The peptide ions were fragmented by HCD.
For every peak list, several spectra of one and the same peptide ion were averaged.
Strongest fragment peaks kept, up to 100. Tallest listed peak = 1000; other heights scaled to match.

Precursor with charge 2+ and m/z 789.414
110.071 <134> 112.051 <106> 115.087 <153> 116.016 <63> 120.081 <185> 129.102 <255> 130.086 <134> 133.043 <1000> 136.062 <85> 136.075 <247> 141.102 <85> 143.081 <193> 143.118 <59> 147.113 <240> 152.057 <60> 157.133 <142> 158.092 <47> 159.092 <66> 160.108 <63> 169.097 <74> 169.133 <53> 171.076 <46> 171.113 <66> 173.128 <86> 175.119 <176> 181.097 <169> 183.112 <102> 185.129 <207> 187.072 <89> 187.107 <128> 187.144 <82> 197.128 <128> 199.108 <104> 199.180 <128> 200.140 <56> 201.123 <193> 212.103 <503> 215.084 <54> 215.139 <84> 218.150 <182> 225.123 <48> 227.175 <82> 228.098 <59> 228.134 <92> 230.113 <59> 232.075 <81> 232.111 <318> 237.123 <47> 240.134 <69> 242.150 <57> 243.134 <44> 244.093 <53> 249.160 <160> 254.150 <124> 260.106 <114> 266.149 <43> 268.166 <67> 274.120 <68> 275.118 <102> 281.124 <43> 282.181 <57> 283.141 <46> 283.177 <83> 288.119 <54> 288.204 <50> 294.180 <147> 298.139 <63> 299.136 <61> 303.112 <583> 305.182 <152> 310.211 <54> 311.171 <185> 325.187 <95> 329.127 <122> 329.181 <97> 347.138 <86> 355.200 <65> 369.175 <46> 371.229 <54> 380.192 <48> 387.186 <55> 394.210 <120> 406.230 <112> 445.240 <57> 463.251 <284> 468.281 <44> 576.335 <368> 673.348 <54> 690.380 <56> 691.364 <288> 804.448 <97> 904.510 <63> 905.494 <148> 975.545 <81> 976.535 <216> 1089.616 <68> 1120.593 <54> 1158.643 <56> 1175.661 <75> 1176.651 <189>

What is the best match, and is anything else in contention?
AAC(+57.02)VSLATLN(+0.98)LGTSAK
Assignment confidence: 99%

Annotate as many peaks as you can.
133.043 is immonium C(cam), 303.112 is b3, 576.335 is y6, 691.364 is y7, 463.251 is y5, 129.102 is y1-H2O, 147.113 is y1, 976.535 is y10, 201.123 is y2-NH3, 143.081 is b2, 1176.651 is y12, 218.150 is y2, 115.087 is a2, 305.182 is y3, 905.494 is y9, 130.086 is y1-NH3, 329.127 is int C(+57.02)VS-H2O, 394.210 is y8-NH3^2, 406.230 is y4, 275.118 is a3, 804.448 is y8, 347.138 is int C(+57.02)VS, 1089.616 is y11, 445.240 is y5-H2O, 200.140 is y2-H2O, 1158.643 is y12-H2O, 387.186 is int N(+0.98)LGT, 371.229 is int VSLA

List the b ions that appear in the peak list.
b2 and b3.

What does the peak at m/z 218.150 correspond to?
The ion at m/z 218.150 is y2, corresponding to the last 2 residues (AK), charge 1+.